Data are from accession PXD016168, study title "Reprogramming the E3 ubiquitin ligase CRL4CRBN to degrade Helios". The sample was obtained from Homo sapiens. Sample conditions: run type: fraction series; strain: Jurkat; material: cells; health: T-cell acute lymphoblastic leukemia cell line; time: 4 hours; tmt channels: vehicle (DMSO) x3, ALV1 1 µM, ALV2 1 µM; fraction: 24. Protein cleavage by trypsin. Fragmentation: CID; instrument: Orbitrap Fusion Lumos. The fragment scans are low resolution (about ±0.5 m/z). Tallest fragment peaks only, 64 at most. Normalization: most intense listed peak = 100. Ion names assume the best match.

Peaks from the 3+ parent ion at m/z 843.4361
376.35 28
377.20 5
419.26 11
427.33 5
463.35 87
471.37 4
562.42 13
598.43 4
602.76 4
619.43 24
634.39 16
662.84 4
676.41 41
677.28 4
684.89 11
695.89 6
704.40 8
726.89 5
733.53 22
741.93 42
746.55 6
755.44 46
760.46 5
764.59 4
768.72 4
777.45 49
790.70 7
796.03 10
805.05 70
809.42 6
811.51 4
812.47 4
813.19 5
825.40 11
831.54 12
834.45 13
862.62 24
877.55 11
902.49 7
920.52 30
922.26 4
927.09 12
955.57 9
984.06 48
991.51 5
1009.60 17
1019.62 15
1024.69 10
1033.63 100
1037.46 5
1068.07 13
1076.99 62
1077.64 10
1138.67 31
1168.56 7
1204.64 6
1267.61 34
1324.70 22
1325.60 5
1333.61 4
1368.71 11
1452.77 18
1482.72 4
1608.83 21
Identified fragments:
mz,ion
376.35,y1
463.35,y2
562.42,y3
619.43,y4
676.41,y5
920.52,y7
1019.62,y8
1204.64,y10
602.76,y10++
1333.61,y11
695.89,y12++
760.46,y13++
471.37,b2
634.39,b3
733.53,b4
1009.60,b6
1138.67,b7
1324.70,b9
662.84,b9++
1452.77,b10
726.89,b10++
755.44,b11++
1608.83,b12
805.05,b12++
927.09,b14++
955.57,b15++
984.06,b16++
1033.63,b17++
1076.99,b18++
902.49,y7-H2O
991.51,b6-H2O
746.55,b11-H2O++
796.03,b12-H2O++
1024.69,b17-H2O++
1068.07,b18-H2O++
825.40,y14-NH3++ or y14-H2O++
862.62,b5 or b13++
377.20,y1 isotope
677.28,y5 isotope
1325.60,b9 isotope
Potential peptides:
* (+229.16)-QLYVEFEGEQGVDEGGVSK(+229.16) [0.99]
Modifications: a TMT 6/10/11-plex tag on the N-terminus and a TMT 6/10/11-plex tag on K19 | Theoretical neutral mass: 2527.2848 Da | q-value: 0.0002 | Taxon: Homo sapiens